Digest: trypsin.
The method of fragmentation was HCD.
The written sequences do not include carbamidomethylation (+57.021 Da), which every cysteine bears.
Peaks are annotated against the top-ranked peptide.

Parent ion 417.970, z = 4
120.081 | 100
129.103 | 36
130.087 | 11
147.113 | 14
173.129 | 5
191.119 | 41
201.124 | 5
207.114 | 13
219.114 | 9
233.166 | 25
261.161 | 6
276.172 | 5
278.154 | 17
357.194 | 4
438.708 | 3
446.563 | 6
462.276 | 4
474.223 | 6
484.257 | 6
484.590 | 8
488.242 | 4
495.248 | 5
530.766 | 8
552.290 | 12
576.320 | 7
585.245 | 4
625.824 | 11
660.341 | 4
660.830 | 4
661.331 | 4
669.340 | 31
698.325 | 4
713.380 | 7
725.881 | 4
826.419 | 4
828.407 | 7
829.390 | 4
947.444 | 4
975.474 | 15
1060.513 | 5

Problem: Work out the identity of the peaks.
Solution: 147.113 y(1) | 278.154 y(2) | 462.276 y(4) | 576.320 y(5) | 713.380 y(6) | 357.194 y(6)²⁺ | 828.407 y(7) | 975.474 y(8) | 488.242 y(8)²⁺ | 552.290 y(9)²⁺ | 625.824 y(10)²⁺ | 669.340 y(11)²⁺ | 446.563 y(11)³⁺ | 725.881 y(12)²⁺ | 484.257 y(12)³⁺ | 219.114 b(2) | 129.103 y(1)-H2O | 130.087 y(1)-NH3 | 660.341 y(11)-H2O²⁺ | 660.830 y(11)-NH3²⁺ | 191.119 a(2) | 173.129 int. LS-CO | 201.124 int. LS | 233.166 int. FL-CO | 261.161 int. FL | 276.172 int. FK | 120.081 immonium F | 484.590 y(12)³⁺ M+1 | 661.331 y(11)-NH3²⁺ M+1

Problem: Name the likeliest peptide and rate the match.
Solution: AFLSFKFDHNAIMK [almost certain, 99%]

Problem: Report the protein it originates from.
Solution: m7GpppN-mRNA hydrolase (DCP2, Q8IU60), residues 403 to 416.

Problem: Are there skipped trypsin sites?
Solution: The sequence shows 1: after K6.

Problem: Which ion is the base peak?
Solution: m/z 120.081 is immonium F: the immonium ion of phenylalanine.

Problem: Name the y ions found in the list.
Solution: y1, y2, y4, y5, y6, y7, y8, y9, y10, y11 and y12.